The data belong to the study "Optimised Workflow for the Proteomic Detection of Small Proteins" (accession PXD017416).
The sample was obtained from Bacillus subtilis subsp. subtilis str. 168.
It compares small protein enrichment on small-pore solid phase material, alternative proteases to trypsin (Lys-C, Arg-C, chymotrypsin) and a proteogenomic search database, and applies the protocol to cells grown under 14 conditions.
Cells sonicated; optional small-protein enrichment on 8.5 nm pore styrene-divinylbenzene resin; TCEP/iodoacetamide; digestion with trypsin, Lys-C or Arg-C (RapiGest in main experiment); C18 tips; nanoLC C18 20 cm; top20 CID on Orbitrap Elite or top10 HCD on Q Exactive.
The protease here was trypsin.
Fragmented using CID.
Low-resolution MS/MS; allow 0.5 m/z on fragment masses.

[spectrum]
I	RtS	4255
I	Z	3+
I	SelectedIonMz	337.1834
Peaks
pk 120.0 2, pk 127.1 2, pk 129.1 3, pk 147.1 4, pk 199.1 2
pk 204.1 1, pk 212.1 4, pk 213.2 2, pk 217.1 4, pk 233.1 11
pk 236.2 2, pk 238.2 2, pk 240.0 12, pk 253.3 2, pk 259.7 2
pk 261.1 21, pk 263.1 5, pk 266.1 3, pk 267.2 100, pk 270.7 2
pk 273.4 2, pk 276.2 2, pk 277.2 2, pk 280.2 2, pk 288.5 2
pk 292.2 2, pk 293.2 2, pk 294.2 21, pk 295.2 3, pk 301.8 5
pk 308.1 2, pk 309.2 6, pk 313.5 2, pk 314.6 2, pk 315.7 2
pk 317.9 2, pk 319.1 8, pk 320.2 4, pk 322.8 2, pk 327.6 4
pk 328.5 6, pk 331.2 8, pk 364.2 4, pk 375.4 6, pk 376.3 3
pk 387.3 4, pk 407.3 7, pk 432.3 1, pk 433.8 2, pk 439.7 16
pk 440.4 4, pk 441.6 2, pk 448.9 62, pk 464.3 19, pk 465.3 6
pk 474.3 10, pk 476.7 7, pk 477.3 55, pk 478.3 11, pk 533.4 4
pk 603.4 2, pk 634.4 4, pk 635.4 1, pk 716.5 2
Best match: MEKVDIFK, probable, 95%
Elemental formula: C46H76N10O13S; Calculated monoisotopic mass: 1008.5314 Da; Precursor error: -3.0 ppm; Explained intensity: 20%; Cleavages seen: 5 of 7; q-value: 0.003; From protein: Stage IV sporulation protein A (spoIVA, P35149); Location: 1-8; Organism: Bacillus subtilis; Precursor neutral mass: 1008.528 Da; Order not fixed by the main ion series: K3-D5
Peak identities:
y1 147.1
y2 294.2
y3 407.3
y6^2 375.4
y7^2 439.7
b2 261.1
y1-H2O 129.1
a2 233.1
parent-H2O^3 331.2
immonium F 120.0